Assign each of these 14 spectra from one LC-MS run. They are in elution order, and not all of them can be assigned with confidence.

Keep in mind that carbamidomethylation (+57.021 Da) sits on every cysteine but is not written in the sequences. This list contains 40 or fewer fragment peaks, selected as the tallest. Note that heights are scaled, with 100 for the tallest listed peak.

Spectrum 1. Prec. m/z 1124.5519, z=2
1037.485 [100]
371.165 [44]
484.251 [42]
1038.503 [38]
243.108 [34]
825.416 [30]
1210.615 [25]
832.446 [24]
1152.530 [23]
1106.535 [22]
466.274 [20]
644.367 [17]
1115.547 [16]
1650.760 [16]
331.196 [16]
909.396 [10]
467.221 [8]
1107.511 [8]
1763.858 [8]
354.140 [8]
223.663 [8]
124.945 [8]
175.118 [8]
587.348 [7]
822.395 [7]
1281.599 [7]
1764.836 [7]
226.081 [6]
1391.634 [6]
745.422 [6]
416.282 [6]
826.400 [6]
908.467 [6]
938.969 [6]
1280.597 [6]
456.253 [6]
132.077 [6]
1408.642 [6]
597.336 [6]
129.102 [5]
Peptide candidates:
  NQQLINQQKDPDTEEYRK at M+1 [very high, 99%]
Peak labels: y1-H2O (129.102), b2-NH3 (226.081), b2 (243.108), b3-NH3 (354.140), b3 (371.165), a4 (456.253), y3 (466.274), b4-NH3 (467.221), b4 (484.251), b5 (597.336), b7-NH3 (822.395), y6 (825.416), y15^2 (938.969), y8 (1037.485), prec-NH3^2 (1115.547), y9 (1152.530), b10 (1210.615), y10 (1280.597), y10 13C (1281.599), y11-NH3 (1391.634), y13 (1650.760), y14 (1763.858), b15-NH3 (1764.836)

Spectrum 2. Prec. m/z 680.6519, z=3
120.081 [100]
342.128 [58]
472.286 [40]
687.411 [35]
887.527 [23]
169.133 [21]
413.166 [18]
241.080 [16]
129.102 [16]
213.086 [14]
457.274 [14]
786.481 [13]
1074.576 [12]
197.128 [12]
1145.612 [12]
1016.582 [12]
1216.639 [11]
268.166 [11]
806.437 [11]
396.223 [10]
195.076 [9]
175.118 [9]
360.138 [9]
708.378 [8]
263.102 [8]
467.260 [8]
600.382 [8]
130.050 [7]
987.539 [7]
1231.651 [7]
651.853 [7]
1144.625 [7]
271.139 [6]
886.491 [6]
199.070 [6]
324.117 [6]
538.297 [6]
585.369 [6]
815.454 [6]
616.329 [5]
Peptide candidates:
  FN(deam)GSSEDASQETVSKPSLR [very high, 98%]
Peak labels: immonium F (120.081), y1 (175.118), b2 (263.102), y4 (472.286), y5 (600.382), y11^2 (616.329), y12^2 (651.853), y6 (687.411), y7 (786.481), y8 (887.527), y10 (1144.625), y11 (1231.651)

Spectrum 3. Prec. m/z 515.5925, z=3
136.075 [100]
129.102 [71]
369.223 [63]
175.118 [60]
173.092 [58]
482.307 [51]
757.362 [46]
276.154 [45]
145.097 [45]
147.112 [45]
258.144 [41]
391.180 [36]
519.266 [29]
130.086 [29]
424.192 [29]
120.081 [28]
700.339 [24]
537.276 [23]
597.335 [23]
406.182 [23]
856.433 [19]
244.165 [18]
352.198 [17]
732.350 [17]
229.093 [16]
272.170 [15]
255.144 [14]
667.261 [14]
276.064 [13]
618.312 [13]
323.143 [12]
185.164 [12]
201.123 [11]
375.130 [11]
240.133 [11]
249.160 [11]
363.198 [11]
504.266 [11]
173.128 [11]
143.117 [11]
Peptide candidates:
  ANHTIYINNLN(deam)EK [very high, 99%]
Peak labels: y1-H2O (129.102), y1-NH3 (130.086), immonium Y (136.075), y1 (147.112), int NN (229.093), y2-H2O (258.144), y2 (276.154), b3 (323.143), int HTI (352.198), y3 (391.180), b4-H2O (406.182), b4 (424.192), y4 (504.266), b5-H2O (519.266), b5 (537.276), y5 (618.312), b6 (700.339), y6 (732.350)

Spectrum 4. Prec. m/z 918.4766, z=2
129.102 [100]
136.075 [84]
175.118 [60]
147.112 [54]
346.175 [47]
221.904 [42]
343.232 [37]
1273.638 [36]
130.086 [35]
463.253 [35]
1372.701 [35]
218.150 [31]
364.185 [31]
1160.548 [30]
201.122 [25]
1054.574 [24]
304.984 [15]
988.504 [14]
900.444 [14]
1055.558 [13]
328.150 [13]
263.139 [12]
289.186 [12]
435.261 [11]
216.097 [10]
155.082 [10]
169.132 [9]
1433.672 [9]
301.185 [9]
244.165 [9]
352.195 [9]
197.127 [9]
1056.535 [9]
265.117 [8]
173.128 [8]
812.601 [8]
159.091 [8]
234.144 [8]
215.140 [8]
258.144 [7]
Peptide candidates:
  VTYVVIGDGRDEEIAAK at M+1 [very high, 99%]
Peak labels: y1-H2O (129.102), y1-NH3 (130.086), immonium Y (136.075), y1 (147.112), a2 (173.128), b2 (201.122), y2 (218.150), int YV (263.139), int TY (265.117), y3 (289.186), b3-H2O (346.175), b3 (364.185), a4 (435.261), b4 (463.253), y9 (988.504), y11 (1160.548), y12 (1273.638), y13 (1372.701), b13 (1433.672)

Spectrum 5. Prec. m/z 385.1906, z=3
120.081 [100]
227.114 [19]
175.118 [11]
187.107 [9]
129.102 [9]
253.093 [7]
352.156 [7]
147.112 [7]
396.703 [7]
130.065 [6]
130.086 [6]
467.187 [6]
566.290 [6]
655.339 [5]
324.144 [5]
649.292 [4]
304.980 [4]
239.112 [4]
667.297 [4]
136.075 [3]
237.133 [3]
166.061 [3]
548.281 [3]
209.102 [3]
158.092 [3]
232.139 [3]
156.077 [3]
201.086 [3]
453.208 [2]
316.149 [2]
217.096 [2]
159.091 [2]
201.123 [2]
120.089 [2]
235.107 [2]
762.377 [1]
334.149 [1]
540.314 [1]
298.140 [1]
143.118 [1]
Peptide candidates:
  FDVHDVTLHA [moderate, 80%]
Peak labels: immonium F (120.081), int VT (201.123), y2-H2O (209.102), y2 (227.114), a2 (235.107), int VH (237.133), int HD (253.093), int DVT-H2O (298.140), int DVT (316.149), y7^2 (396.703), int HDVT (453.208), int DVHD (467.187), y5 (540.314), y6 (655.339)

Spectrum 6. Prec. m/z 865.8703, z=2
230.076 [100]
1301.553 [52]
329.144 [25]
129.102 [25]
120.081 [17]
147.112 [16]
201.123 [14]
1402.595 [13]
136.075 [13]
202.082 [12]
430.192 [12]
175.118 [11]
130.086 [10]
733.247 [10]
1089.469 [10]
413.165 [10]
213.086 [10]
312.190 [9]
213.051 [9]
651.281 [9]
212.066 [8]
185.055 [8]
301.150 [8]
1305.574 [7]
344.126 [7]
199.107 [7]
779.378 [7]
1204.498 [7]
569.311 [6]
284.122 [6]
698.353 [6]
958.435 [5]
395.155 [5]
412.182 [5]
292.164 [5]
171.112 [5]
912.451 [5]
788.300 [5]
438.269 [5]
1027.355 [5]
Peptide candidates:
  NN(deam)VTPDMMEEMYKK [moderate, 80%]
  N(deam)NVTPDMMEEMYKK [very low, 15%]
Peak labels (top candidate): y1-H2O (129.102), y1-NH3 (130.086), immonium Y (136.075), y1 (147.112), int TP-CO (171.112), int TP (199.107), int VT (201.123), a2 (202.082), b2-H2O (212.066), b2-NH3 (213.051), int PD (213.086), b2 (230.076), int YK (292.164), a3 (301.150), b3 (329.144), int PDM (344.126), b4-H2O (412.182), b4-NH3 (413.165), b4 (430.192), y3 (438.269), y4 (569.311), y10^2 (651.281), y5 (698.353), int PDMMEE (733.247), y7 (958.435), y8 (1089.469), y9 (1204.498), y10 (1301.553), y11 (1402.595)

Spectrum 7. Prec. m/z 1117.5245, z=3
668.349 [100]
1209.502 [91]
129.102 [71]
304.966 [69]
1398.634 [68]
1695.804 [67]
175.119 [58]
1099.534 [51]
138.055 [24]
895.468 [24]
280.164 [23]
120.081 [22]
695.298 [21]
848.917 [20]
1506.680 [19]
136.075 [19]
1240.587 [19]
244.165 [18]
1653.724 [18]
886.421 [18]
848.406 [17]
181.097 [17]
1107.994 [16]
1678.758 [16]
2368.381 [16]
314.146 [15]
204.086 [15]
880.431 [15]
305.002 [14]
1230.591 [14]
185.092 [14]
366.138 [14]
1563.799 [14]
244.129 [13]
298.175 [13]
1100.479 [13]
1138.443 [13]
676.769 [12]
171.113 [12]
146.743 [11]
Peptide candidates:
  VANEESEHNQAPTVFPSLGTSEEGGLPHTSAR at M+2 [high, 90%]
Peak labels: immonium F (120.081), b2 (171.113), y1 (175.119), int PS (185.092), int PTV-H2O (280.164), int PTV (298.175), int NQA (314.146), y6 (668.349), b13-H2O^2 (695.298), y17^2 (848.406), y9 (895.468), b11 (1209.502), y12 (1240.587), y14 (1398.634), b14 (1506.680), b15 (1653.724), y17-NH3 (1678.758), y17 (1695.804)

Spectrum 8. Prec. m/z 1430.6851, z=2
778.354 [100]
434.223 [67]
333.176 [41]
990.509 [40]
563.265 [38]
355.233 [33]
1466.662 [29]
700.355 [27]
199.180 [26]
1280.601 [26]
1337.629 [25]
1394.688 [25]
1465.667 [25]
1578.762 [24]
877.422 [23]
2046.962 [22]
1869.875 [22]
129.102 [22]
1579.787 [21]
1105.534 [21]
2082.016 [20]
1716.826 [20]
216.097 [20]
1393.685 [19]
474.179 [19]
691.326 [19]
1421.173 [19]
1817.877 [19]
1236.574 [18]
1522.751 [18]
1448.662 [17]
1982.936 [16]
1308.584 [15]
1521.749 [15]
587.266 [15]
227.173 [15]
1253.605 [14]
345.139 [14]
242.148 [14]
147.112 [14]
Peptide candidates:
  LIQSEEINDTHIQTMDLVSQETGEK at M+2 [high, 95%]
Peak labels: y1-H2O (129.102), y1 (147.112), a2 (199.180), int QS (216.097), b2 (227.173), int IQ (242.148), y3 (333.176), int QSE (345.139), b3 (355.233), y4 (434.223), int QSEE (474.179), y5 (563.265), y6 (691.326), b6 (700.355), y7 (778.354), y8 (877.422), y9 (990.509), y10 (1105.534), y11 (1236.574), b11 (1280.601), y12 (1337.629), b12 (1393.685), b12 13C (1394.688), prec-NH3^2 (1421.173), y13-NH3 (1448.662), y13 (1465.667), y13 13C (1466.662), b13 (1521.749), b13 13C (1522.751), y14 (1578.762)

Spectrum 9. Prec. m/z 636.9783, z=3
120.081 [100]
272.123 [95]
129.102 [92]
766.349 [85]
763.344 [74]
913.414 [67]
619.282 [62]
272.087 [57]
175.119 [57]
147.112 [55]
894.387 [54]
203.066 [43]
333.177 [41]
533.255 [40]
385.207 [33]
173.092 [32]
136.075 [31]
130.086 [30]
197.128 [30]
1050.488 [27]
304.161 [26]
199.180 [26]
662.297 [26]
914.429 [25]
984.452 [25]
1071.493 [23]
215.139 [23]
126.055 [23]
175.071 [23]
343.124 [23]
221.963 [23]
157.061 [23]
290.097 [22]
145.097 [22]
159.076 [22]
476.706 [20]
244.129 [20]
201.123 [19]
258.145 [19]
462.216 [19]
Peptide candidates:
  GDVLITASTGVMTEAEGEK at M+1 [very high, 99%]
Peak labels: y1-H2O (129.102), y1-NH3 (130.086), y1 (147.112), a3 (244.129), y2-H2O (258.145), b3 (272.123), y3 (333.177), b4 (385.207), y4 (462.216), y5 (533.255), y6 (662.297), y7 (763.344), y8 (894.387)

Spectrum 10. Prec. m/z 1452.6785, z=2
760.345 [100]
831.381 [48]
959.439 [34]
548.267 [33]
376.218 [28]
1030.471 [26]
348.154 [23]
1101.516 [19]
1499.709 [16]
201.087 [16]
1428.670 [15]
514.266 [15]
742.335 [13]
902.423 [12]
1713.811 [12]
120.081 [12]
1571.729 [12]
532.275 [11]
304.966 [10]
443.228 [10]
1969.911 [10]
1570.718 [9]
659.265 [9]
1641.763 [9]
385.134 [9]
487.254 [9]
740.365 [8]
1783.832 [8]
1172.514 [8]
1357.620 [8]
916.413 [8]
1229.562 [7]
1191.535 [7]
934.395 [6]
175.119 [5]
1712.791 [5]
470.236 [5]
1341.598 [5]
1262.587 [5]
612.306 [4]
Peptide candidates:
  EAFLASEDAGQAAAAAAQQAAGAAPDGDGATK at M+2 [very high, 99%]
Peak labels: immonium F (120.081), b2 (201.087), b3 (348.154), y4 (376.218), int PDGD (385.134), b4-H2O (443.228), b5-H2O (514.266), b5 (532.275), y6 (548.267), y8-H2O (742.335), y8 (760.345), y9 (831.381), y10 (902.423), b9-H2O (916.413), y11 (959.439), y12 (1030.471), y13 (1101.516), b12-H2O (1172.514), y14 (1229.562), y15 (1357.620), y16 (1428.670), y17 (1499.709), y18 (1570.718), y18 13C (1571.729), y19 (1641.763), y20 (1712.791), y21 (1783.832)

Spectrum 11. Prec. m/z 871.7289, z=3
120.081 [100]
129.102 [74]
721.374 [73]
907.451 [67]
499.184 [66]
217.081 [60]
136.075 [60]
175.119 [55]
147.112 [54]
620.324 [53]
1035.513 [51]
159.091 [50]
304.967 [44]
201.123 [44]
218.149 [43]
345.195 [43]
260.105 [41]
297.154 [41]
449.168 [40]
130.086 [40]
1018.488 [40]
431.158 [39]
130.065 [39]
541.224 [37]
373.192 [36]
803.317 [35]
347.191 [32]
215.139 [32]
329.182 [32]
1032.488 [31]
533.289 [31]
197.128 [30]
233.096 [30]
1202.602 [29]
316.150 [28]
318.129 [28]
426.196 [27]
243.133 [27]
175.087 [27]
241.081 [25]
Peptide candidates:
  MTSEVPAQEDFDGGIQWTSSVEAK at M+1 [high, 90%]
Peak labels: immonium F (120.081), y1-H2O (129.102), y1-NH3 (130.086), y1 (147.112), immonium W (159.091), int VP (197.128), y2-NH3 (201.123), int SE (217.081), y2 (218.149), b2 (233.096), int PAQ (297.154), int SEV (316.150), int TSE (318.129), y3-H2O (329.182), y3 (347.191), int PAQE (426.196), b4-H2O (431.158), b4 (449.168), y5 (533.289), int PAQED (541.224), y6 (620.324), y7 (721.374), y8 (907.451), y9-NH3 (1018.488), y9 (1035.513)

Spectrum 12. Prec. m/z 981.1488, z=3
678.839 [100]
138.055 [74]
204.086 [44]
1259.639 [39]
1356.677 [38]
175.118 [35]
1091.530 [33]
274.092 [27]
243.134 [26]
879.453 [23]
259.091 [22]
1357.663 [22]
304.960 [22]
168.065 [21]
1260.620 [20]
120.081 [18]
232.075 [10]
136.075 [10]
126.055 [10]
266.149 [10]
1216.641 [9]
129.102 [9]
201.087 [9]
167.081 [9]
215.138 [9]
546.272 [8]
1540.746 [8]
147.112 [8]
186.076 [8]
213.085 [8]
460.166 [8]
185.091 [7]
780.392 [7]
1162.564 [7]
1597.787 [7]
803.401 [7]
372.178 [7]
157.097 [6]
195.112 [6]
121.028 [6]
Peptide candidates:
  LEEELSSLEAELGPSPPAPDVLEFTDR at M+1 [high, 90%]
Peak labels: immonium F (120.081), int PS-CO (157.097), int PS-H2O (167.081), y1 (175.118), int PS (185.091), int PP (195.112), int EA (201.087), int PD (213.085), a2 (215.138), b2 (243.134), int EE (259.091), int PPA (266.149), b3 (372.178), y9^2 (546.272), y12^2 (678.839), y6 (780.392), y7 (879.453), y9 (1091.530), y10 (1162.564), y11 (1259.639), y12 (1356.677), y14 (1540.746), y15 (1597.787)

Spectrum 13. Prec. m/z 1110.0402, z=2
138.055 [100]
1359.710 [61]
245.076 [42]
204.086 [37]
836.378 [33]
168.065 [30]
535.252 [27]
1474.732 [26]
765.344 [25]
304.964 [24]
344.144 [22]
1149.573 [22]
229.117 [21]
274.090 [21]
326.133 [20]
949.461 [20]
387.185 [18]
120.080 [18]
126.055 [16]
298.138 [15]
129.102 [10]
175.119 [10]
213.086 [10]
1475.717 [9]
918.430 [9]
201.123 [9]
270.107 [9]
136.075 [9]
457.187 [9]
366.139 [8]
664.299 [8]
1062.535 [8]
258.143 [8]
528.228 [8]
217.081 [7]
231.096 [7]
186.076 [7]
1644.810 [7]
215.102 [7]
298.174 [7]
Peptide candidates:
  EDVETGLDPLSLLATECVEK at M+1 [very high, 99%]
Peak labels: y1-H2O (129.102), int LS (201.123), int DP (213.086), int DV (215.102), a2 (217.081), int VE (229.117), int ET (231.096), b2 (245.076), y2-H2O (258.143), int PLS (298.174), b3-H2O (326.133), b3 (344.144), int VETG (387.185), y4 (535.252), y5 (664.299), y6 (765.344), y7 (836.378), y8 (949.461), y9 (1062.535), y10 (1149.573), y12 (1359.710), y13 (1474.732)

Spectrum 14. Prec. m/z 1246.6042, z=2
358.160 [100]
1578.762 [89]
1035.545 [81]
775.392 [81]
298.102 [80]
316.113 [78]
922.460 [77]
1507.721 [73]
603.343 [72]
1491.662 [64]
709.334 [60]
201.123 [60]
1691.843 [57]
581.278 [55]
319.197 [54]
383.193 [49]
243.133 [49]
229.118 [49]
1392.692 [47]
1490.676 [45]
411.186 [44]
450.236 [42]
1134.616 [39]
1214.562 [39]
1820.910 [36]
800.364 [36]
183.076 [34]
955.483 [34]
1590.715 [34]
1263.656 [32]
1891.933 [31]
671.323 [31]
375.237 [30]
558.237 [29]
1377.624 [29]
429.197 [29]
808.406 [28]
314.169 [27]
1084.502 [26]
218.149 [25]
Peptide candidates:
  LEDLEAELADEEVLFGDVELSR at M+1 [very high, 99%]
Peak labels: int LS (201.123), int DL (229.118), b2 (243.133), int ADE-H2O (298.102), int LEA (314.169), int ADE (316.113), b3 (358.160), y3 (375.237), int DLEA (429.197), y5 (603.343), b6 (671.323), y7 (775.392), b7 (800.364), y8 (922.460), y9 (1035.545), y10 (1134.616), y11 (1263.656), y12 (1392.692), y13 (1507.721), y14 (1578.762), y15 (1691.843), y17 (1891.933)

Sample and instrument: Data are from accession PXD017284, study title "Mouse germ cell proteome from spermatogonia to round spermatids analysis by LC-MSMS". Species of origin: Mus musculus. Experimental condition: material: male germ cells; fraction: fraction 1. Proteins were subjected to digestion with trypsin. Acquisition: HCD on Q Exactive HF.